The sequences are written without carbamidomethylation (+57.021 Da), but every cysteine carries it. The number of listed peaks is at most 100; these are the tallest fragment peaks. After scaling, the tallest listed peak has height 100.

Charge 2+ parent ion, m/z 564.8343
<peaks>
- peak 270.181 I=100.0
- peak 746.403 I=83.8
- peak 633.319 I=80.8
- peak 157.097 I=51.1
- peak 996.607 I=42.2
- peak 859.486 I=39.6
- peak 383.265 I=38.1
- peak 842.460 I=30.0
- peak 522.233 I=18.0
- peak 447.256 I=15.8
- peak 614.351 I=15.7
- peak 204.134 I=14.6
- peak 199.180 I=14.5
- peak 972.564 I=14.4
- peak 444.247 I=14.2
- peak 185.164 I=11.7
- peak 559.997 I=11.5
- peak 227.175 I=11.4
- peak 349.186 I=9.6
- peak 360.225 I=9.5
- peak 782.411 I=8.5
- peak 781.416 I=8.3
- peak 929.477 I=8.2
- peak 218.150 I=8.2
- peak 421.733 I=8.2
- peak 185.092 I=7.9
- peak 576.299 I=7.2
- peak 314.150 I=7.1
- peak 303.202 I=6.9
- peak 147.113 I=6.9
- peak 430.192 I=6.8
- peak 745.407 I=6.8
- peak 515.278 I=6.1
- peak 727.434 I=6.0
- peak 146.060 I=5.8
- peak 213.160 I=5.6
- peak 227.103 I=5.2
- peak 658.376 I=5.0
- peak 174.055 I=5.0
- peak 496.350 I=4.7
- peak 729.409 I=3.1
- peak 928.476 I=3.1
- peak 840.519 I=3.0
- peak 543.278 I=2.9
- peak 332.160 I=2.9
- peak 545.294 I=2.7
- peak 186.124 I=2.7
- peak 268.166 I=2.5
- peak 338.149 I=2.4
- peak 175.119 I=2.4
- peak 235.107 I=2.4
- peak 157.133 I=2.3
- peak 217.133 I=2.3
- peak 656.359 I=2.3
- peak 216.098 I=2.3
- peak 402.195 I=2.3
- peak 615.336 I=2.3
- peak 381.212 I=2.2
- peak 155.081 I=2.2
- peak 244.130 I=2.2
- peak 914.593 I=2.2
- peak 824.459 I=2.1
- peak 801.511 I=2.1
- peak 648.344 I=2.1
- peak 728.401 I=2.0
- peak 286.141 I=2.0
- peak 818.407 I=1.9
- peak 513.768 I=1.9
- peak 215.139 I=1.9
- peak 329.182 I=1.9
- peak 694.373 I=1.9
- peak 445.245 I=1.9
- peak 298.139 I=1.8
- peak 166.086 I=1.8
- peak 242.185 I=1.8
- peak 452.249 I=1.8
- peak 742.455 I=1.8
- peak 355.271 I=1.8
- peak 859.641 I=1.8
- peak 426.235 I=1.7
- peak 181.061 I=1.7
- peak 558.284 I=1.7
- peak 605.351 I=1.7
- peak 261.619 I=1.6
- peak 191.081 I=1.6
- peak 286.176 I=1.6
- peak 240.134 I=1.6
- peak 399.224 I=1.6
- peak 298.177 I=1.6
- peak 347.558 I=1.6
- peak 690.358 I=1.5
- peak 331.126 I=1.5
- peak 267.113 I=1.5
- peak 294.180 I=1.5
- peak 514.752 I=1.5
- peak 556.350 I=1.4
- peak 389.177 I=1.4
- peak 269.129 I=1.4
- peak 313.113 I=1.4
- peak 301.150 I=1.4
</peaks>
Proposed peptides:
1) (+43.01)-ILIIGESGVGK | 0.99
Chemical formula: C50H89N13O16; Share of listed intensity explained: 63%; Bonds covered: 10 of 10; Organism: Homo sapiens; Measured neutral mass: 1127.654 Da
Fragment assignments: 270.181 b2 | 746.403 y8 | 633.319 y7 | 157.097 b1 | 859.486 y9 | 383.265 b3 | 842.460 y9-17 | 447.256 y5 | 204.134 y2 | 199.180 internal LI-28 | 972.564 y10 | 227.175 internal LI | 360.225 y4 | 421.733 y9-17^2 | 576.299 y6 | 303.202 y3 | 147.113 y1 | 496.350 b4 | 186.124 y2-18 | 244.130 internal SGV | 242.185 a2 | 355.271 a3 | 558.284 y6-18 | 286.176 y3-17 | 331.126 internal GESG | 301.150 internal SGVG

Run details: organism=Homo sapiens. Conditions of this sample: strain: NB4; material: cells; medium: RPMI-1640; method: label-free nanoLC-MS/MS, Q Exactive, Top10 HCD. Enzymatic digestion was performed using trypsin. Dissociation method: HCD.